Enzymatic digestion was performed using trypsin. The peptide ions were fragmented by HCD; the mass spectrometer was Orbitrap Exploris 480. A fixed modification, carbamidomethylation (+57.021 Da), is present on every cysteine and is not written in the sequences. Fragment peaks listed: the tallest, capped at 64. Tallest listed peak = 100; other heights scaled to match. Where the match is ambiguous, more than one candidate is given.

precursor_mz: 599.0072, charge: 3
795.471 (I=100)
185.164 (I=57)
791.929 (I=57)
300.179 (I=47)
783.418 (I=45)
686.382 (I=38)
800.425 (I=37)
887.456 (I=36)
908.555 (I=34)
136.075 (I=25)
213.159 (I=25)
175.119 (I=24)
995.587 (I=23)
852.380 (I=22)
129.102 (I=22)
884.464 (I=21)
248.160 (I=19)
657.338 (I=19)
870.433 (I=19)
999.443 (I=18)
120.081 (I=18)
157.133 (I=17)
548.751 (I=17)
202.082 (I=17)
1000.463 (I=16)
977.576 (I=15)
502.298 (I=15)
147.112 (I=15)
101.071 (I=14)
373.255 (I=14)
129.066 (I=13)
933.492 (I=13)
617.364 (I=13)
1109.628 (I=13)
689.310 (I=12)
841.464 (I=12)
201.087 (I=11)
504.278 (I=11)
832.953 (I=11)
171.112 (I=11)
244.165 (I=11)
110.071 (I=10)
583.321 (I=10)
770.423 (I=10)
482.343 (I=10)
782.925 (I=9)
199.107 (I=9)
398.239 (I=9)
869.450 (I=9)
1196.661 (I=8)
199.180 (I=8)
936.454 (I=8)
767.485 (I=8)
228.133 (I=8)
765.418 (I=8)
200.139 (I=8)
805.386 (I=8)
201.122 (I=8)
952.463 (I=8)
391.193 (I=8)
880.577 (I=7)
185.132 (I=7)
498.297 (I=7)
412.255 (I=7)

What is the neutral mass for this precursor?
Using (m/z − 1.00728) × 3, the mass is 1794.000 Da.

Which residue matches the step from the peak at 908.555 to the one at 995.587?
That is a gap of 87.032, so it matches serine (S) (residue mass 87.032).

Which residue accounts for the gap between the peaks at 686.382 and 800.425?
The separation is 114.043, consistent with asparagine (N) at residue mass 114.043.

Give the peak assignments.
y1+ at 175.12; a2+ at 185.16; int. IS at 201.12; int. SN at 202.08; b2+ at 213.16; y5++ at 300.18; y3+ at 373.26; b7++ at 398.24; b4+ at 482.34; b9++ at 498.30; y4+ at 502.30; y12++ at 657.34; y6+ at 686.38; y14-H2O++ at 782.93; y14-NH3++ at 783.42; y14++ at 791.93; b7+ at 795.47; y7+ at 800.43; y15-NH3++ at 832.95; y15++ at 841.46; y8-H2O+ at 869.45; y8-NH3+ at 870.43; y8+ at 887.46; b8+ at 908.56; b9-H2O+ at 977.58; b9+ at 995.59; b10+ at 1109.63; b11+ at 1196.66

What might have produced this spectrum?
  LVLRPSEISNSPEVVR	99%

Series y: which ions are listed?
y1, y3, y4, y5, y6, y7, y8, y12, y14 and y15.